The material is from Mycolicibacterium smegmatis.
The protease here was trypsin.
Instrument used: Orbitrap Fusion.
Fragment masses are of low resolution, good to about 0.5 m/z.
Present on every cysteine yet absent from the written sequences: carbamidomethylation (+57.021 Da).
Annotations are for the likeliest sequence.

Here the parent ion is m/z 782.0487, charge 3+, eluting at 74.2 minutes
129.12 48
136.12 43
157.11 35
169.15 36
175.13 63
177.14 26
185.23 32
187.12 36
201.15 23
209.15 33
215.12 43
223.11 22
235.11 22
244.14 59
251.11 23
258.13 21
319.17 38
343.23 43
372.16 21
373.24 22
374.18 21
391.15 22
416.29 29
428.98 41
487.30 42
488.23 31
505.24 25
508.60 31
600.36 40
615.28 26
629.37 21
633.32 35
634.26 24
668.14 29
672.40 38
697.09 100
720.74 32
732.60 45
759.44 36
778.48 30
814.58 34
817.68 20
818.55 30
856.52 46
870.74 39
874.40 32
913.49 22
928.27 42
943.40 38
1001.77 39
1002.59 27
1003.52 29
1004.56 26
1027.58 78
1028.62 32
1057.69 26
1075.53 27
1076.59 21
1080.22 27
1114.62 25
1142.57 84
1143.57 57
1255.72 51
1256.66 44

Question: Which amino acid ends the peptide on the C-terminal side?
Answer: It is arginine (R).

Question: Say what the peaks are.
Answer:
y1 +R 175.13
y4 +GAL 416.29
y5 +A 487.30
y5++ 244.14
y6 +Q 615.28
y7 +G 672.40
y8 +S 759.44
y9 +P 856.52
y9++ 428.98
y10 +G 913.49
y12 +GG 1027.58
y13 +D 1142.57
y14 +L 1255.72
y15++ +H 697.09
y16++ +A 732.60
y18++ +IY 870.74
y19++ +D 928.27
y20++ +F 1001.77
y20+++ 668.14
b2 +VD 215.12
b3 +Q 343.23
y1-H2O 157.11
y12-H2O++ 505.24
a2 187.12
immonium Y 136.12
y12 iso1 1028.62
y13 iso1 1143.57
y14 iso1 1256.66

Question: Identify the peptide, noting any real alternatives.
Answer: VDQFDIYAHLDGGGPSGQAGALR
Est. probability: 99%
Alternative assignments: none in contention

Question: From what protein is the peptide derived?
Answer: Small ribosomal subunit protein uS9 (rpsI, A0QSP9), residues 78 to 100.